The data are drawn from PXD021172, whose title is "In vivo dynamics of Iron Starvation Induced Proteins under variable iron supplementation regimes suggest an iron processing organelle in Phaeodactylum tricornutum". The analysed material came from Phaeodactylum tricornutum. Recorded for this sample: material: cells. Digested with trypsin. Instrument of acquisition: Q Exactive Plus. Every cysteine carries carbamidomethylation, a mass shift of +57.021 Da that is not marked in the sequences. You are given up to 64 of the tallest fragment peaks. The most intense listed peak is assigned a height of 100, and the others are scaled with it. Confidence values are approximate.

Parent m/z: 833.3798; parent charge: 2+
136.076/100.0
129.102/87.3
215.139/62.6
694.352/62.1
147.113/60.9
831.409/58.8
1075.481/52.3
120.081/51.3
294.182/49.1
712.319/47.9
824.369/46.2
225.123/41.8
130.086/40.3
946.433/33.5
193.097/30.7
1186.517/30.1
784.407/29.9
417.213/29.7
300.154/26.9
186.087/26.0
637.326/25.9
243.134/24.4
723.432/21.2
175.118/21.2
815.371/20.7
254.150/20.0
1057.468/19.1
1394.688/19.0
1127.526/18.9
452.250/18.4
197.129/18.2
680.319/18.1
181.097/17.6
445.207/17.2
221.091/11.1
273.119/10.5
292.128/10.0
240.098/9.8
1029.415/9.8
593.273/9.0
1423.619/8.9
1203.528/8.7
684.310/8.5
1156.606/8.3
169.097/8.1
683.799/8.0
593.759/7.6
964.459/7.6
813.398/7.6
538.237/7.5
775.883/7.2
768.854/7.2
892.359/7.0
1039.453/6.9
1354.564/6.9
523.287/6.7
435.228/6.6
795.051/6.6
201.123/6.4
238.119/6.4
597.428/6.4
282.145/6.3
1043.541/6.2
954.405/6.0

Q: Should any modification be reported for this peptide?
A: The answer is no.

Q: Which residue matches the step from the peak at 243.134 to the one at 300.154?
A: Observed difference: 57.020. Matching residue: glycine (G). Residue mass: 57.021.

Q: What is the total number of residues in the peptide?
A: Its length is 16 residues.

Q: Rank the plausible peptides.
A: ELGYQEDHGGGAGTFK
How sure: 0.99

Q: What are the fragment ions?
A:
ion	m/z
immonium Y	136.076
y1-H2O+	129.102
a2+	215.139
y8+	694.352
y1+	147.113
y9+	831.409
y11+	1075.481
immonium F	120.081
y2+	294.182
y14++	712.319
precursor-H2O++	824.369
b2-H2O+	225.123
y1-NH3+	130.086
y10+	946.433
internal GY-CO	193.097
y12-NH3+	1186.517
b3+	300.154
internal GGA	186.087
y7+	637.326
b2+	243.134
y11-H2O+	1057.468
y4+	452.250
b4-H2O+	445.207
internal GY	221.091
internal YQ	292.128
b9+	1029.415
y12-H2O++	593.273
y14+	1423.619
y12+	1203.528
y13++	683.799
y12-NH3++	593.759
y9-H2O+	813.398
y11++	538.237
y15++	768.854
b14-H2O+	1354.564
y5+	523.287
y4-NH3+	435.228
b3-H2O+	282.145
b8-H2O+	954.405

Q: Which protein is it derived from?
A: Uncharacterized protein (PHATRDRAFT_45609, B7FY95), residues 79 to 94.

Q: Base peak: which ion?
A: Ion immonium Y is the peak at m/z 136.076: the immonium ion of tyrosine.

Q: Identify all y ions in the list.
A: y1, y2, y4, y5, y7, y8, y9, y10, y11, y12, y13, y14 and y15.